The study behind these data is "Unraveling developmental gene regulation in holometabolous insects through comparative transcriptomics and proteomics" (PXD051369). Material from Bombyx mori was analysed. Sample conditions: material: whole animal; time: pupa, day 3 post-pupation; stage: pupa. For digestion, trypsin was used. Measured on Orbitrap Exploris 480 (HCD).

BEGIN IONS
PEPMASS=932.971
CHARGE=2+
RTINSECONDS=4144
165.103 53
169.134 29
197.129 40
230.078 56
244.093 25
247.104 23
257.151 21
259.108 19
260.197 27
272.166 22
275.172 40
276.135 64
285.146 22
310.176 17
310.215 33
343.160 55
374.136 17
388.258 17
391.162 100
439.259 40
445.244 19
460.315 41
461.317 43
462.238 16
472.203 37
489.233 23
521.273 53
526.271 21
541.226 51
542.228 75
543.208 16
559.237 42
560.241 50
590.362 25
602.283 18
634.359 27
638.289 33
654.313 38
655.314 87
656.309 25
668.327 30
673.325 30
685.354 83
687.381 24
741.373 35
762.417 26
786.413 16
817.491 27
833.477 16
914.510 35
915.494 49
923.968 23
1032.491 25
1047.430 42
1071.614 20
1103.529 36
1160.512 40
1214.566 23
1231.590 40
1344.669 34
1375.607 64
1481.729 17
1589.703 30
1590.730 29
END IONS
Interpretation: [+42.0106]-EIVHLQAGQC[+57.0215]GNQIGAK
P(correct): 30%
Not ruled out: [+42.0106]-EIVHIQAGQC[+57.0215]GNQIGAK - 30%
I/L variants: identical fragment masses.
Neutral mass: 1863.927 Da
Labelled peaks, taking the likeliest candidate: b4 521.273 | y3 275.172 | y12 1231.590 | y11 1103.529 | y14^2 741.373 | y13 1344.669 | b5 634.359 | b6 762.417 | y10 1032.491 | y7 687.381 | y12-17 1214.566 | precursor-18^2 923.968 | b2 285.146 | a2 257.151 | y4 388.258 | y14 1481.729